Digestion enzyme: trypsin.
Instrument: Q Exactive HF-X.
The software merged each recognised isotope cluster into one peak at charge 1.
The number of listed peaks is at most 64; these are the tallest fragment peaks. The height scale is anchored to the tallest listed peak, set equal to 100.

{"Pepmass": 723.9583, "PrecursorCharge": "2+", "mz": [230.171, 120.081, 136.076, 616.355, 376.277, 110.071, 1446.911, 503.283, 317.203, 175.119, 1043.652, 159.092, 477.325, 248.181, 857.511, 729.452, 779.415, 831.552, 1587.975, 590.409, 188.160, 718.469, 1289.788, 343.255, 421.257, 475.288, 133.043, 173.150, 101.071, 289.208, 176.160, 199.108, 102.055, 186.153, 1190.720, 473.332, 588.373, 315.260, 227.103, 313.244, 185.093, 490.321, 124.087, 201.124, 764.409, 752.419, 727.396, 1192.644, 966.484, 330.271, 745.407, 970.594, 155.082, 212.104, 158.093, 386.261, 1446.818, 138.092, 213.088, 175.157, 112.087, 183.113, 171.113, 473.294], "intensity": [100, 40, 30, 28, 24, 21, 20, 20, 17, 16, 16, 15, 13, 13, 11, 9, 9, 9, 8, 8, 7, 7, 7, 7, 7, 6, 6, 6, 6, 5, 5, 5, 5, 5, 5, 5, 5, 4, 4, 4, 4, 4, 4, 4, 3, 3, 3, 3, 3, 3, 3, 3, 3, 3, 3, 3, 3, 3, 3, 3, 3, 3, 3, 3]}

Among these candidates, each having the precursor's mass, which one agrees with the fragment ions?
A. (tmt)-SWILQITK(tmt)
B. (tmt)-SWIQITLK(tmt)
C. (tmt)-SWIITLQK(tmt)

A = (tmt)-SWILQITK(tmt). Matched fragment ions of the b and y series: 10 for A, 7 for B and 7 for C.

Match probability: 99%
Assignments:
- immonium Q, 101.071
- immonium W, 159.092
- whole tag, 230.171
- a1, 289.208
- b1, 317.203
- y1, 376.277
- a2, 475.288
- y2, 477.325
- b2, 503.283
- a3, 588.373
- y3, 590.409
- y4, 718.469
- b4, 729.452
- y5, 831.552
- b5, 857.511
- b6, 970.594
- p, 1446.911